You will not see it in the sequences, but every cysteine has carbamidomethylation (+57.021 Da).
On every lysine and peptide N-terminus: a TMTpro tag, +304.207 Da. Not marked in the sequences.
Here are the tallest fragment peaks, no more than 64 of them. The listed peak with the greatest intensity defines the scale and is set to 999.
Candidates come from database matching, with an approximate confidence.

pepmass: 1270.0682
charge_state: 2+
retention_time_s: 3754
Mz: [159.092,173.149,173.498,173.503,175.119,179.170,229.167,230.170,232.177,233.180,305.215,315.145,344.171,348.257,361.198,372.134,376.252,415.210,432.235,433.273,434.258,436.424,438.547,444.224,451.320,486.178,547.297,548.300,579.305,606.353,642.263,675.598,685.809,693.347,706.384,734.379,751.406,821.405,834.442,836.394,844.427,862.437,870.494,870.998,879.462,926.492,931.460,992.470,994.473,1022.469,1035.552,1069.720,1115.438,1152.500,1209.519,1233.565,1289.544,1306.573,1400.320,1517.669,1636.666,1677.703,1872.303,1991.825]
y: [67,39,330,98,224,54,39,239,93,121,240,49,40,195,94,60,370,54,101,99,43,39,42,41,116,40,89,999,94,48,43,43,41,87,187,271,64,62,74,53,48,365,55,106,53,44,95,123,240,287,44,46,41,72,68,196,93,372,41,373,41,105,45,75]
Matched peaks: 175.12 = y1 +R, 361.20 = y2 +W, 432.24 = y3 +A, 579.31 = y4 +F, 693.35 = y5 +N, 821.41 = y6 +Q, 992.47 = y8 +GN, 1152.50 = y9 +C, 1209.52 = y10 +G, 1306.57 = y11 +P, 1517.67 = y13 +PN, 1677.70 = y14 +C, 1991.83 = y16 +WQ, 376.25 = b1 +A, 433.27 = b2 +G, 548.30 = b3 +D, 734.38 = b4 +W, 862.44 = b5 +Q, 1022.47 = b6 +C, 1233.57 = b8 +PN, 344.17 = y2-17, 415.21 = y3-17, 1289.54 = y11-17, 844.43 = b5-18, 348.26 = a1, 706.38 = a4, 834.44 = a5, 994.47 = a6, 315.15 = int(WQ), 372.13 = int(CPN), 486.18 = int(PGCGN), 159.09 = W immonium, 305.22 = intact tag
ID: AGDWQCPNPGCGNQNFAWR 0.99
Mods: only the fixed ones; Chemical formula: C103[13C]7H156N32[15N]2O32S2; Calculated mass: 2538.1242 Da; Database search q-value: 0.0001; Neutral mass: 2538.122 Da; Order taken from the database: P7-N8, G12-N13

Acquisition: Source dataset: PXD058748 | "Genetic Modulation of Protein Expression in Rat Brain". Sample origin: Rattus norvegicus. The sample: material: whole brain. The digest was prepared with trypsin. Run on Orbitrap Fusion, fragmented with HCD.